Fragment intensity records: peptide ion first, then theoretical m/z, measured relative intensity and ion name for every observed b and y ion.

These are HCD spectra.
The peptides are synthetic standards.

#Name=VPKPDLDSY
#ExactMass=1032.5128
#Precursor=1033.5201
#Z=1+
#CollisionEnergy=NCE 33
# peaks
709.304 1000 "y6"
934.452 300 "y8"
837.399 250 "y7"
765.414 190 "b7"
325.223 160 "b3"
650.387 160 "b6"
197.128 110 "b2"
537.303 100 "b5"
852.446 70 "b8"
269.113 50 "y2"
422.276 30 "b4"
497.224 30 "y4"
182.081 20 "y1"
384.140 20 "y3"
612.251 10 "y5"

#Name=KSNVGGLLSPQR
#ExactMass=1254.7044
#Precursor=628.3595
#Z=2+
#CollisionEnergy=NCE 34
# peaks
827.473 1000 "y8"
1127.617 390 "y11"
1040.585 230 "y10"
487.262 210 "y4"
770.452 210 "y7"
926.542 200 "y9"
600.346 180 "y5"
400.230 160 "y3"
175.119 150 "y1"
216.134 90 "b2"
429.246 90 "b4"
330.177 80 "b3"
713.430 70 "y6"
656.373 40 "b7"
769.457 30 "b8"
856.489 30 "b9"
486.267 20 "b5"
303.178 10 "y2"
543.289 10 "b6"

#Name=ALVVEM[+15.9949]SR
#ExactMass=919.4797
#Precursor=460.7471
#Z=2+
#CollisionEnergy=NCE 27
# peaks
637.297 1000 "y5"
736.366 850 "y6"
185.128 830 "b2"
538.229 640 "y4"
284.197 250 "b3"
368.687 170 "y6^2"
409.186 80 "y3"
319.152 50 "y5^2"
262.151 30 "y2"
175.119 20 "y1"
849.450 20 "y7"

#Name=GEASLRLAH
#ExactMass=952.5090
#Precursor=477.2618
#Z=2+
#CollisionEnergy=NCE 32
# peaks
156.077 1000 "y1"
767.452 830 "y7"
187.071 610 "b2"
696.415 550 "y6"
798.447 530 "b8"
384.230 390 "y7^2"
609.383 190 "y5"
614.326 170 "b6"
727.410 140 "b7"
227.114 130 "y2"
496.299 120 "y4"
258.108 100 "b3"
348.711 100 "y6^2"
448.751 100 "y8^2"
340.198 60 "y3"
307.666 20 "b6^2"
345.140 20 "b4"
305.195 10 "y5^2"

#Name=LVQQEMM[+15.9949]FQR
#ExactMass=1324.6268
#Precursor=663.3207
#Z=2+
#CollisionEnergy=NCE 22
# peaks
557.244 1000 "y8^2"
985.423 390 "y7"
1113.482 290 "y8"
728.322 280 "y5"
857.364 250 "y6"
341.218 240 "b3"
213.160 220 "b2"
450.246 180 "y3"
597.281 170 "y4"
175.119 150 "y1"
606.779 130 "y9^2"
598.320 120 "b5"
303.178 80 "y2"
469.277 80 "b4"
876.395 50 "b7"
1151.522 50 "b9"
1023.464 20 "b8"
493.215 10 "y7^2"

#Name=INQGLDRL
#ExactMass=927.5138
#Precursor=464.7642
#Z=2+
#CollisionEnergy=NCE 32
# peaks
573.336 1000 "y5"
701.394 820 "y6"
815.437 810 "y7"
403.230 320 "y3"
228.134 260 "b2"
288.203 250 "y2"
516.314 170 "y4"
356.193 60 "b3"
132.102 40 "y1"
408.222 40 "y7^2"
413.214 30 "b4"
351.201 20 "y6^2"
399.217 20 "b7^2"

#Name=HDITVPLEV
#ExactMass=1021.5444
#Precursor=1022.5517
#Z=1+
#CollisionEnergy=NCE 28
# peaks
566.293 1000 "b5"
366.177 240 "b3"
467.225 240 "b4"
457.266 210 "y4"
253.093 200 "b2"
905.473 140 "b8"
776.430 60 "b7"
556.334 50 "y5"

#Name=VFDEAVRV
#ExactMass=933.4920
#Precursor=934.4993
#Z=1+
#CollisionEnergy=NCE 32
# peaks
835.431 1000 "y7"
573.336 570 "y5"
444.293 160 "y4"
562.251 160 "b5"
817.420 100 "b7"
362.171 70 "b3"
491.214 70 "b4"
274.187 50 "y2"
688.362 40 "y6"
247.144 30 "b2"
661.319 30 "b6"
373.256 20 "y3"

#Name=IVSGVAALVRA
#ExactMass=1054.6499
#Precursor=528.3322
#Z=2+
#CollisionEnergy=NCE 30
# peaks
843.505 1000 "y9"
600.383 290 "y6"
213.160 260 "b2"
756.473 130 "y8"
529.346 120 "y5"
357.213 60 "b4"
942.573 60 "y10"
458.309 50 "y4"
699.451 50 "y7"
300.192 40 "b3"
345.224 30 "y3"
246.156 20 "y2"
456.282 20 "b5"
598.356 10 "b7"

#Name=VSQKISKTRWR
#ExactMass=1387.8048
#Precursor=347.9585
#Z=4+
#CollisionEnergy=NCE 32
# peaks
537.830 1000 "y8^2"
473.783 840 "y7^2"
417.241 530 "y6^2"
430.586 180 "y10^3"
175.119 170 "y1"
833.474 60 "y6"
361.198 50 "y2"
309.677 40 "y4^2"
373.725 40 "y5^2"
607.854 40 "b10^2"
601.859 30 "y9^2"
358.889 20 "y8^3"

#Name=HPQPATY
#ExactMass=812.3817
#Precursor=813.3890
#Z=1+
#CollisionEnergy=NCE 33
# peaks
451.219 1000 "y4"
235.119 870 "b2"
363.178 490 "b3"
283.129 400 "y2"
676.330 280 "y6"
579.277 150 "y5"
632.315 110 "b6"
354.166 60 "y3"
182.081 50 "y1"

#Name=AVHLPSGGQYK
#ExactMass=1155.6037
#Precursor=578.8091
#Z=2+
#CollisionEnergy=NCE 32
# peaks
736.362 1000 "y7"
308.172 830 "b3"
849.446 190 "y8"
421.256 160 "b4"
493.756 150 "y9^2"
310.176 50 "y2"
552.278 50 "y5"
639.310 50 "y6"
147.113 30 "y1"
986.505 30 "y9"
495.256 20 "y4"
847.442 20 "b9"
171.113 10 "b2"